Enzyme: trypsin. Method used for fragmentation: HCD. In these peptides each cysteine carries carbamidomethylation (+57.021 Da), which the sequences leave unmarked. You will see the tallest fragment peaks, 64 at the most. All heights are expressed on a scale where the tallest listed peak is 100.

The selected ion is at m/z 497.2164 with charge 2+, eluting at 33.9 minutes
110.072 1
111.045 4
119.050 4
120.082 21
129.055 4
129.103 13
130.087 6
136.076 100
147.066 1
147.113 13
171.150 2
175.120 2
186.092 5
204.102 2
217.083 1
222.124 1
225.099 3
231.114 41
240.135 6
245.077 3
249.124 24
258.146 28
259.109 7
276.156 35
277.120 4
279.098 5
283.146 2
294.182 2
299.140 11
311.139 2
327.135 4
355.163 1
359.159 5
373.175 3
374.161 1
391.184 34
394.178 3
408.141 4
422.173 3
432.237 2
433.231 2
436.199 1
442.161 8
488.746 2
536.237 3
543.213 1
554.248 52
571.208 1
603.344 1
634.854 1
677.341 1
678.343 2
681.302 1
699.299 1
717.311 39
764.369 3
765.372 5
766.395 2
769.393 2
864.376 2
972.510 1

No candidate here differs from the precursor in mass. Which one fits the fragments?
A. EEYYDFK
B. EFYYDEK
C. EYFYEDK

Answer B: EFYYDEK.

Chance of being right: 99%
Assigned peaks: Imm-F (120.082) | y1-H2O (129.103) | y1-NH3 (130.087) | Imm-Y (136.076) | y1 (147.113) | int(DE-CO) (217.083) | int(DE) (245.077) | a2 (249.124) | y2-H2O (258.146) | b2-H2O (259.109) | y2 (276.156) | b2 (277.120) | int(YD) (279.098) | int(FY-CO) (283.146) | int(YY-CO) (299.140) | int(FY) (311.139) | int(YY) (327.135) | y5 2+ (359.159) | y3-H2O (373.175) | y3-NH3 (374.161) | y3 (391.184) | int(YDE) (408.141) | b3-H2O (422.173) | int(YYD) (442.161) | y4-H2O (536.237) | y4 (554.248) | int(YYDE) (571.208) | y5-H2O (699.299) | y5 (717.311) | y6 (864.376)